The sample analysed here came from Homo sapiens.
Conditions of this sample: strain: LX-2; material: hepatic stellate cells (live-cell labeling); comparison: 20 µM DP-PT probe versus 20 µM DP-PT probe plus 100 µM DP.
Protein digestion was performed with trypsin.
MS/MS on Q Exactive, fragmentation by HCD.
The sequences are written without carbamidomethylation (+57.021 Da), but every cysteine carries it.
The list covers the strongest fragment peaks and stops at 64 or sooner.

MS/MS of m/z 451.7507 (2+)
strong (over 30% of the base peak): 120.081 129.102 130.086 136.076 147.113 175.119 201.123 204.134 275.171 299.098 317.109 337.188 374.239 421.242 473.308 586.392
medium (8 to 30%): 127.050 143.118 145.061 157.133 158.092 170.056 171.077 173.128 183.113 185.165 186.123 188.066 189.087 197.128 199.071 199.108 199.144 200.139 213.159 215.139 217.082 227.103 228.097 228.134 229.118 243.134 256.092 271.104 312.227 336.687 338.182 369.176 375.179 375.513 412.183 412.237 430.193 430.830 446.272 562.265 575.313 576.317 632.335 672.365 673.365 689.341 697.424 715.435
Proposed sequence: (+43.01)-GSELVVAGK
Match confidence: 0.60
Close rivals: (+43.01)-GSEIVVAGK (0.25); anything else (0.15)
Leucine and isoleucine cannot be told apart here.
Matched peaks for the first candidate: 129.10 (y1-H2O); 130.09 (y1-NH3); 147.11 (y1); 170.06 (b2-H2O); 186.12 (y2-H2O); 188.07 (b2); 204.13 (y2); 228.13 (int. VAG); 275.17 (y3); 299.10 (b3-H2O); 312.23 (int. LVV); 317.11 (b3); 374.24 (y4); 412.18 (b4-H2O); 430.19 (b4); 473.31 (y5); 586.39 (y6); 697.42 (y7-H2O); 715.44 (y7)